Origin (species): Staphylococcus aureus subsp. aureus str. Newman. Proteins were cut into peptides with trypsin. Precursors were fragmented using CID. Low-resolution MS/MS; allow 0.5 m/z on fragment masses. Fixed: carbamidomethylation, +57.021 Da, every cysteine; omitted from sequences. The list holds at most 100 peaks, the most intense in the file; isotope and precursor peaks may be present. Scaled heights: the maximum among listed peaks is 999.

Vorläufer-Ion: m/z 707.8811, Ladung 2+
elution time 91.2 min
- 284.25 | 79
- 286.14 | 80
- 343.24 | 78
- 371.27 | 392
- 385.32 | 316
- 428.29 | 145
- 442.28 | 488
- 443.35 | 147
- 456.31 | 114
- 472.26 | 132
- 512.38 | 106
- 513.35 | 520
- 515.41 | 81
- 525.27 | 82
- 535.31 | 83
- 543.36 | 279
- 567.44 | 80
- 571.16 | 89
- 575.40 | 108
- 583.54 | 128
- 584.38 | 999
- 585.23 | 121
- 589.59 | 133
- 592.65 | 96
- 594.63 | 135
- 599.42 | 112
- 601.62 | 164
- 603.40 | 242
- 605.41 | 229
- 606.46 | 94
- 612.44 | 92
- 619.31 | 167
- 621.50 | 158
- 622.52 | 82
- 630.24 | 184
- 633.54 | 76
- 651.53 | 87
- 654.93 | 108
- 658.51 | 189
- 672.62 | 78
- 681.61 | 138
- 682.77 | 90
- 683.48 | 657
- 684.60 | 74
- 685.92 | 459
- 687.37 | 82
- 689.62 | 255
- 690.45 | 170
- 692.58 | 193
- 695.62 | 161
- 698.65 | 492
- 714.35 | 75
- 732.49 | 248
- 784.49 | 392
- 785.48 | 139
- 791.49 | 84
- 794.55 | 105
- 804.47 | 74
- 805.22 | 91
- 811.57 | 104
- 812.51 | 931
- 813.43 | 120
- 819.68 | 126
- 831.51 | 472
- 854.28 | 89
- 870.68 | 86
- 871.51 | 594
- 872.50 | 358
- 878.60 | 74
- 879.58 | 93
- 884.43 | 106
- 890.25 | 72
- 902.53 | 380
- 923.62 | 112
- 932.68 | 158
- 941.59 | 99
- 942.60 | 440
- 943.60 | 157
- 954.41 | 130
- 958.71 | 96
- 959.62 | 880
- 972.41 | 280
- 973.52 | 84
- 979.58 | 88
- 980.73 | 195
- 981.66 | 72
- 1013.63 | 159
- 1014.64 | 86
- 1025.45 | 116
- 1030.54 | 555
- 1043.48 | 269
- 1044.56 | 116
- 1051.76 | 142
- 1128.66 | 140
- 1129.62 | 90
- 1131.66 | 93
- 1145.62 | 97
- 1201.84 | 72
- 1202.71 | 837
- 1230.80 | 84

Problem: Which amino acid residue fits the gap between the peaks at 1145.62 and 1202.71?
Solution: The two peaks differ by 57.09; this matches glycine (G), residue mass 57.02.

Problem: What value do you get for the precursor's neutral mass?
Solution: 1413.748 Da, from (m/z − 1.00728) × 2.

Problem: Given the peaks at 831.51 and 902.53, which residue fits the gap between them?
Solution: Gap of 71.02 observed, consistent with residue mass 71.04 for alanine (A).

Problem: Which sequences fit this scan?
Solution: VIGDAFEVAQTVR[Label:13C(6)15N(4)]
Confidence: high

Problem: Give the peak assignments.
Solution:
- y2, 284.25
- y4, 513.35
- y5, 584.38
- y6, 683.48
- y7, 812.51
- y8, 959.62
- y10, 1145.62
- y11, 1202.71
- y12++, 658.51
- b5, 456.31
- b6, 603.40
- b7, 732.49
- b8, 831.51
- b9, 902.53
- b11, 1131.66
- b12, 1230.80
- y5-NH3, 567.44
- y7-H2O, 794.55
- y8-H2O, 941.59
- y10-NH3, 1128.66
- b7-H2O, 714.35
- a5, 428.29
- y3 or b4, 385.32
- y9-NH3 or b10-NH3, 1013.63
- y9 or b10, 1030.54
- p-H2O++, 698.65
- y5 13C, 585.23
- y6 13C, 684.60
- y7 13C, 813.43
- y10-NH3 13C, 1129.62

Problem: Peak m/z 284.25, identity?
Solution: mz=284.25; ion=y2; description=the last 2 residues (VR), charge 1+

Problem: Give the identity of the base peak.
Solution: m/z 584.38 is labelled y5, which refers to the last 5 residues (AQTVR), charge 1+.

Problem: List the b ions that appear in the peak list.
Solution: b5, b6, b7, b8, b9, b11 and b12.